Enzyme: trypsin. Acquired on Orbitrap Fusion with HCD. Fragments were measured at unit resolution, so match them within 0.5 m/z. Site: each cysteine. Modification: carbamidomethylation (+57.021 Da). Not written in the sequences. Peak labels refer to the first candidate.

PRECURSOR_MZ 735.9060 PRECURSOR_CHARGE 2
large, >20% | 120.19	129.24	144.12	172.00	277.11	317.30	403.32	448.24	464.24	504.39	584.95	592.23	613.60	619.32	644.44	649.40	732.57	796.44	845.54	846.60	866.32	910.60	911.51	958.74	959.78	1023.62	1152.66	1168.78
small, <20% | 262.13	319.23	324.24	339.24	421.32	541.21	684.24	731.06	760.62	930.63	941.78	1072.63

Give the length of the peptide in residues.
13 residues long.

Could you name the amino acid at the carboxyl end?
Lysine, i.e. K.

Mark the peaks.
- y(2)+, 262.13
- y(4)+, 504.39
- y(5)+, 619.32
- y(6)+, 732.57
- y(7)+, 845.54
- y(8)+, 958.74
- y(10)+, 1168.78
- y(10)++, 584.95
- y(1)-H2O+, 129.24
- y(7)+ 13C, 846.60
- y(8)+ 13C, 959.78

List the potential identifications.
TSNPLILLDEIDK
Estimated probability: 99%

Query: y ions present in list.
y2, y4, y5, y6, y7, y8 and y10.